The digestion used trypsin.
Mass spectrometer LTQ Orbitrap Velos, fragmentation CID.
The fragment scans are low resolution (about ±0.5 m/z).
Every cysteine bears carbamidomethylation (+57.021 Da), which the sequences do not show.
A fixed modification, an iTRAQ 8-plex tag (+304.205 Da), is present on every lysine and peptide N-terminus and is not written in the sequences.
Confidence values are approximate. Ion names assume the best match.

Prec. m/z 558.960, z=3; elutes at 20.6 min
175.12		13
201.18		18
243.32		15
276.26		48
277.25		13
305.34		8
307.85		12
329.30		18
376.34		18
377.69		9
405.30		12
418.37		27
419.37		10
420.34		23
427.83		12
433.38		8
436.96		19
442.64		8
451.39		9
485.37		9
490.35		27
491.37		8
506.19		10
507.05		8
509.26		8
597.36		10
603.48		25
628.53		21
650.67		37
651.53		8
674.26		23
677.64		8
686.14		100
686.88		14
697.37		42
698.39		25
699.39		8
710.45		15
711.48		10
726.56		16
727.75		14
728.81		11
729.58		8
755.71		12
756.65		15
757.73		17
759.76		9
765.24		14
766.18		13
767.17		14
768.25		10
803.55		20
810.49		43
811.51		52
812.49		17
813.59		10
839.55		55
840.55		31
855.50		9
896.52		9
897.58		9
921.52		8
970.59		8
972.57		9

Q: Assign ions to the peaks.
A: 175.12 -> y1, 307.85 -> y5^2, 329.30 -> y3, 376.34 -> b1, 405.30 -> a2, 433.38 -> b2, 436.96 -> y7^2, 485.37 -> y4, 490.35 -> b3, 491.37 -> b3 iso1, 597.36 -> y5-NH3, 603.48 -> b4, 650.67 -> y12^2, 803.55 -> b6, 855.50 -> y7-NH3

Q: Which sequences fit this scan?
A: AGGLAEEEERGPR
How sure: very high, 99%